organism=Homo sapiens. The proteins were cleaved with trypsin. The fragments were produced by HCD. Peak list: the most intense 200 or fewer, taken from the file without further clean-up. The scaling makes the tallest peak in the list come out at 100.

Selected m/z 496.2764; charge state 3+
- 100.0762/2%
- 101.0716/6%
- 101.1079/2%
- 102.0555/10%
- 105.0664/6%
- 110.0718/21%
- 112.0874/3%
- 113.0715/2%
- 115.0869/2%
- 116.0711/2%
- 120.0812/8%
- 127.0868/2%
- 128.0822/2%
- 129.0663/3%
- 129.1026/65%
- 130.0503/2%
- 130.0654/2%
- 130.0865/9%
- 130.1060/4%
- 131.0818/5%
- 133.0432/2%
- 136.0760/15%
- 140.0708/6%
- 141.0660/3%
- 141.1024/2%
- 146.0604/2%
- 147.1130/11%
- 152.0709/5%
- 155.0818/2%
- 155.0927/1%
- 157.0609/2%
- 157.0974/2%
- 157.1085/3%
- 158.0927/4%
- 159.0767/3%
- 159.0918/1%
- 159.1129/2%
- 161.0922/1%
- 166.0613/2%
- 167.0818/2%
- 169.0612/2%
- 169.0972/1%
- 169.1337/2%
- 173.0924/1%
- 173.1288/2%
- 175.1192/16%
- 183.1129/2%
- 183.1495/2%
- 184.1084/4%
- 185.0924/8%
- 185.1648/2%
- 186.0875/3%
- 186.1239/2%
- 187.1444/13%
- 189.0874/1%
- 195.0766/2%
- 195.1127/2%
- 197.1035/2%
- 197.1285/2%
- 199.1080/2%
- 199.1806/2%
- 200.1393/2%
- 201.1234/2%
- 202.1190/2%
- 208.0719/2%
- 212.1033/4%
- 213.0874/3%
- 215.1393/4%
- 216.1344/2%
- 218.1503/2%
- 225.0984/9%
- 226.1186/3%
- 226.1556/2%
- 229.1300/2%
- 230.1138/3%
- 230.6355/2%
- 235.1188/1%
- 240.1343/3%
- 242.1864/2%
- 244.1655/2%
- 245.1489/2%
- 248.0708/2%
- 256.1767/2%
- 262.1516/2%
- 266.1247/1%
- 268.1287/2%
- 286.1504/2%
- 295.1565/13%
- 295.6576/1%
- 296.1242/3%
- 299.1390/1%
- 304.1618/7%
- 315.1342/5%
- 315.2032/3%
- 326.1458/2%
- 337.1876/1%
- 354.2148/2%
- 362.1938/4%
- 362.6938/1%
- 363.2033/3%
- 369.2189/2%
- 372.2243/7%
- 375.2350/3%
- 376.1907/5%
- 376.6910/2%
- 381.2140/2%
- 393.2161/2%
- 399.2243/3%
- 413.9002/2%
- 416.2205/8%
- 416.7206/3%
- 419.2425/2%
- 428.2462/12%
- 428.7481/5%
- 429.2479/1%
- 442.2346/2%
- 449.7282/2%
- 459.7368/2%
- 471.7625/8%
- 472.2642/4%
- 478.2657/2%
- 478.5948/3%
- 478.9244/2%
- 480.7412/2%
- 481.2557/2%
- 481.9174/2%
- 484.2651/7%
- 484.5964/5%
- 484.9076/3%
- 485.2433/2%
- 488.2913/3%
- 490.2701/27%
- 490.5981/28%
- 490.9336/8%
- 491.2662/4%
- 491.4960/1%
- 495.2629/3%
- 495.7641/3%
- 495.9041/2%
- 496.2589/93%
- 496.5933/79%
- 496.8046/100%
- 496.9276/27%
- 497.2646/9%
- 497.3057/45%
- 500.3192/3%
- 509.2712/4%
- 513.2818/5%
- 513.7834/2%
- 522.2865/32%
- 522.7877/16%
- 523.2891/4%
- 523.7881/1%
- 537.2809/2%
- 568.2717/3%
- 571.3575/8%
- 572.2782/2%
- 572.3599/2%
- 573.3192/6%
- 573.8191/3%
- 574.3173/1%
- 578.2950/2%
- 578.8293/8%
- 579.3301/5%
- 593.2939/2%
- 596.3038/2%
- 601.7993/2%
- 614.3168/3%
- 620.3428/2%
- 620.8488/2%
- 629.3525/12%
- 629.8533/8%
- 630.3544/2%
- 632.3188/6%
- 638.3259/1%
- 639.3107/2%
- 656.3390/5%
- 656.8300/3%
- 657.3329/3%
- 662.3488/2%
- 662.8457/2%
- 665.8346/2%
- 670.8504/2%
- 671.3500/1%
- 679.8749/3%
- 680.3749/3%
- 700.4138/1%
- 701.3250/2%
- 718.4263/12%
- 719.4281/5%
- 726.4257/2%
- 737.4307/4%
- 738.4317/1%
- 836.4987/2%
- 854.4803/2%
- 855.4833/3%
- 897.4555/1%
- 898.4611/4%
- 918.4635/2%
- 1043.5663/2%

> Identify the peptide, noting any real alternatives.
QTTITSHFAKGPAK
Est. probability: 90%

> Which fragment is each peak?
- 101.0716: a1
- 101.1079: imm. K
- 110.0718: imm. H
- 120.0812: imm. F
- 127.0868: int(GP-CO)
- 129.1026: y1-H2O
- 130.0865: y1-NH3
- 141.1024: int(PA-CO)
- 147.1130: y1
- 155.0818: int(GP)
- 161.0922: int(TS-CO)
- 169.0972: int(PA)
- 186.1239: int(KG)
- 187.1444: int(TI-CO)
- 189.0874: int(TS)
- 197.1035: int(SH-CO)
- 197.1285: int(TI-H2O)
- 200.1393: y2-H2O
- 201.1234: y2-NH3
- 202.1190: a2
- 212.1033: b2-H2O
- 213.0874: b2-NH3
- 215.1393: int(TI)
- 218.1503: y2
- 225.0984: int(SH)
- 226.1186: int(GPA)
- 230.1138: b2
- 315.2032: y3
- 326.1458: int(TSH)
- 354.2148: y4-H2O
- 372.2243: y4
- 376.1907: b7-H2O 2+
- 376.6910: b7-H2O 2+ isotope
- 428.2462: y8 2+
- 428.7481: y8 2+ isotope
- 429.2479: y8 2+ 2nd isotope
- 449.7282: b8-H2O 2+
- 471.7625: y9 2+
- 472.2642: y9 2+ isotope
- 484.2651: int(HFAK)
- 490.2701: p-H2O 3+
- 490.5981: p-NH3 3+
- 490.9336: p-NH3 3+ isotope
- 491.2662: p-NH3 3+ 2nd isotope
- 500.3192: y5
- 513.2818: y10-H2O 2+
- 513.7834: y10-H2O 2+ isotope
- 522.2865: y10 2+
- 522.7877: y10 2+ isotope
- 523.2891: y10 2+ 2nd isotope
- 523.7881: y10 2+ 3rd isotope
- 571.3575: y6
- 572.3599: y6 isotope
- 578.2950: b11-NH3 2+
- 578.8293: y11 2+
- 579.3301: y11 2+ isotope
- 614.3168: b6-H2O
- 620.3428: y12-H2O 2+
- 620.8488: y12-H2O 2+ isotope
- 629.3525: y12 2+
- 629.8533: y12 2+ isotope
- 630.3544: y12 2+ 2nd isotope
- 670.8504: b13 2+
- 671.3500: b13 2+ isotope
- 679.8749: y13 2+
- 680.3749: y13 2+ isotope
- 718.4263: y7
- 719.4281: y7 isotope
- 855.4833: y8
- 1043.5663: y10

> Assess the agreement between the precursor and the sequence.
Since the calculated m/z is 496.2719, the error works out to +9.0 ppm.